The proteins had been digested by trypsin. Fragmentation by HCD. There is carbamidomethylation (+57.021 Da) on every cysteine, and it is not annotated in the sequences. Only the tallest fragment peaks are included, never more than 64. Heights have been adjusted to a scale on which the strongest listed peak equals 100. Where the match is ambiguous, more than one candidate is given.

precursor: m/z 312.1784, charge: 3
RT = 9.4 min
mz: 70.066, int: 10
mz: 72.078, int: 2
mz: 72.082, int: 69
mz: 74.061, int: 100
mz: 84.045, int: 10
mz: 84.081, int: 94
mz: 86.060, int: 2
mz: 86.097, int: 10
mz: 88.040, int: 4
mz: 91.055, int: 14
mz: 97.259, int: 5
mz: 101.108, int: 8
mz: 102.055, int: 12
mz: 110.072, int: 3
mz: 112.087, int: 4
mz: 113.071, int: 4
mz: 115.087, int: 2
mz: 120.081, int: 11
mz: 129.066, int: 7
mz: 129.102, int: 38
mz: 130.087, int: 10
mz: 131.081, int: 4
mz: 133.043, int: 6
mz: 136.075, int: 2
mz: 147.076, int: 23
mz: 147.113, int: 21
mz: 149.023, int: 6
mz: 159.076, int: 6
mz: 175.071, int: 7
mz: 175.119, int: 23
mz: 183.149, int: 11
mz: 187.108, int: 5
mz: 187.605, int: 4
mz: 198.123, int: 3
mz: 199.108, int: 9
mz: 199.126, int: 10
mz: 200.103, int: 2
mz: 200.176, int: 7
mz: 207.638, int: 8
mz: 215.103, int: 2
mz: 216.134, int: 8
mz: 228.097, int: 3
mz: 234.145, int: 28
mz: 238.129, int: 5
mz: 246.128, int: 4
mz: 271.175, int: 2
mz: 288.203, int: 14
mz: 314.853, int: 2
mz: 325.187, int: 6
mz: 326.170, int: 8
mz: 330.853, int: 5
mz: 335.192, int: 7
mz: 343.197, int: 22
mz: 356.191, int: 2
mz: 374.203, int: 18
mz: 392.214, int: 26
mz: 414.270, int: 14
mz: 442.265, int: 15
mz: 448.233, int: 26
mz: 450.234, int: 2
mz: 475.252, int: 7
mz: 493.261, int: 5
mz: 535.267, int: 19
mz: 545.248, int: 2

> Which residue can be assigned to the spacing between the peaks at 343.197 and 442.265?
For a gap of 99.068, the match is valine (V), with residue mass 99.068.

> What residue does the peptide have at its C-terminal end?
Lysine [K].

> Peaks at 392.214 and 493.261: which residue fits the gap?
The two peaks differ by 101.047; this matches threonine (T), residue mass 101.048.

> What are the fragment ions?
y1 (147.113), y1²⁺ (74.061), y2 (234.145), y3 (335.192), y4 (392.214), y5 (493.261), b3 (343.197), b4 (442.265), y1-H2O (129.102), y1-NH3 (130.087), y2-H2O (216.134), y4-H2O (374.203), y4-H2O²⁺ (187.605), y5-H2O (475.252), y5-H2O²⁺ (238.129), b3-H2O (325.187), b3-NH3 (326.170), a1 (101.108), a2 (200.176), a4 (414.270), internal-TG-CO (131.081), internal-TG (159.076), internal-VD-CO (187.108), internal-VD (215.103), imm(V) (72.082), imm(K-NH3) (84.081), imm(D) (88.040)

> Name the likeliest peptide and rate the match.
KVDVTGTSK
Confidence: 0.99

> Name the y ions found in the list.
y1, y2, y3, y4 and y5.

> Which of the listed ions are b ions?
b3 and b4.

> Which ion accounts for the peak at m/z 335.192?
The ion at m/z 335.192 is y3, corresponding to the last 3 residues (TSK), charge 1+.

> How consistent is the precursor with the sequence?
The m/z should be 312.1783 in theory, so the error is +0.3 ppm.